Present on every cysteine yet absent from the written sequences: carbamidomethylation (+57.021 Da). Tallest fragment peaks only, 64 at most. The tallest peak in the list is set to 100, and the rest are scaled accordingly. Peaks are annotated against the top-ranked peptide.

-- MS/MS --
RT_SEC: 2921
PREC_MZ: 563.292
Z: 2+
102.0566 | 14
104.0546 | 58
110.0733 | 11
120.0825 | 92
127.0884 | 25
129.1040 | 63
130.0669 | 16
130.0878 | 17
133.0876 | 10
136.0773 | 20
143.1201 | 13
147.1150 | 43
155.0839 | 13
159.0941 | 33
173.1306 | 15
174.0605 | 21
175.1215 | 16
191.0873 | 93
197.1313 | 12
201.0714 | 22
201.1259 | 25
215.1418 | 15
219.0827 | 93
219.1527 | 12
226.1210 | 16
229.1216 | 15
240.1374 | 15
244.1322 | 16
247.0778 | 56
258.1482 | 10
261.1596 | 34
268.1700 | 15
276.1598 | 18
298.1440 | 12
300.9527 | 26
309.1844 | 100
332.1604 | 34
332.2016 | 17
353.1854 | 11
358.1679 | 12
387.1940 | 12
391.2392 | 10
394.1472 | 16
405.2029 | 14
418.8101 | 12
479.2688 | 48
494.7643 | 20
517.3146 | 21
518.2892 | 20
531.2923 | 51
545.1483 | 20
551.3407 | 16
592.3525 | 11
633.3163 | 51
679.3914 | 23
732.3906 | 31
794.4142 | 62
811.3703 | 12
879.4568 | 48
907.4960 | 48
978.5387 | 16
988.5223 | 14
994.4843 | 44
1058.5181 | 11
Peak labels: 104.0546 is imm M, 120.0825 is imm F, 129.1040 is y1-H2O, 130.0878 is y1-NH3, 147.1150 is y1, 155.0839 is b2-CH4SO, 191.0873 is a2, 201.0714 is b2-H2O, 219.0827 is b2, 244.1322 is y2-NH3, 261.1596 is y2, 268.1700 is b3-CH4SO, 332.2016 is y3, 387.1940 is internal ALDS, 479.2688 is y4, 531.2923 is precursor-CH4SO 2+, 592.3525 is y5, 679.3914 is y6, 794.4142 is y7, 907.4960 is y8, 978.5387 is y9
Best hit: M[Oxidation]ALDSIFANK
Chance of being right: 0.99
Next best: none found
Mods: oxidation on M1
Chemical formula: C49H80N12O16S
Calculated mass: 1124.5536 Da
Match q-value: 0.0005
Precursor neutral mass: 1124.569 Da
Probably co-isolated: MDFVDIEEK, charge 2, m/z 563.27; its peaks: 247.0778 is b2, 276.1598 is y2, 394.1472 is b3, 405.2029 is y3, 518.2892 is y4, 633.3163 is y5, 732.3906 is y6, 879.4568 is y7, 994.4843 is y8

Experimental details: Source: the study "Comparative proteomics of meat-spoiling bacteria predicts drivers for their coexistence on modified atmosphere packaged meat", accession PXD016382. The sample: material: bacterial cells; medium: meat simulation medium; time: exponential growth phase. The digestion used trypsin. MS instrument: Q Exactive HF-X | fragmentation: HCD.